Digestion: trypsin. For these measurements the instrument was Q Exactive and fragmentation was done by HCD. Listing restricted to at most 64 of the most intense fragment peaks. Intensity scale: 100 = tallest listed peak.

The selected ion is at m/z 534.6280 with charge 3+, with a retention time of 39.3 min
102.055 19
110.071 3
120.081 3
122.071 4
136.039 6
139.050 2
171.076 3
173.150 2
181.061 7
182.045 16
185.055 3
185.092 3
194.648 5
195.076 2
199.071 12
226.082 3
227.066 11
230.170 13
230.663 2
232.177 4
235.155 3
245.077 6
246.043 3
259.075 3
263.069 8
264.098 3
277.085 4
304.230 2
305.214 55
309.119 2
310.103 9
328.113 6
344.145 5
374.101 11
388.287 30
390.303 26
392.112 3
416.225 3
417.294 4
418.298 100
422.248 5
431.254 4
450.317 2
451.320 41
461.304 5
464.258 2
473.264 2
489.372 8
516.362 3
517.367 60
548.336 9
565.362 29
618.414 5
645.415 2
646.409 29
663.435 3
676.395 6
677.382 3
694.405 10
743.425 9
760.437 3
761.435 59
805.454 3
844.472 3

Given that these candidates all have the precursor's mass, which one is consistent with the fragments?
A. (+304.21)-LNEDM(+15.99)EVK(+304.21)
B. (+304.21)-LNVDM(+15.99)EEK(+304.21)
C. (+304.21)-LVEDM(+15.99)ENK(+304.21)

The answer is (+304.21)-LVEDM(+15.99)ENK(+304.21), option C. b and y ions matched in the spectrum: 2 for A, 2 for B and 7 for C.

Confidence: 99%
Fragment annotation:
102.055 imm E
227.066 ED-H2O internal
245.077 ED internal
259.075 M(+15.99)E-H2O internal
263.069 DM(+15.99) internal
277.085 M(+15.99)E internal
305.214 tag ion
344.145 VED internal
374.101 EDM(+15.99)-H2O internal
390.303 a1
392.112 EDM(+15.99) internal
418.298 b1
451.320 y1
489.372 a2
517.367 b2
548.336 y2-NH3
565.362 y2
618.414 a3
646.409 b3
676.395 y3-H2O
677.382 y3-NH3
694.405 y3
743.425 b4-H2O
761.435 b4
844.472 b5-CH4SO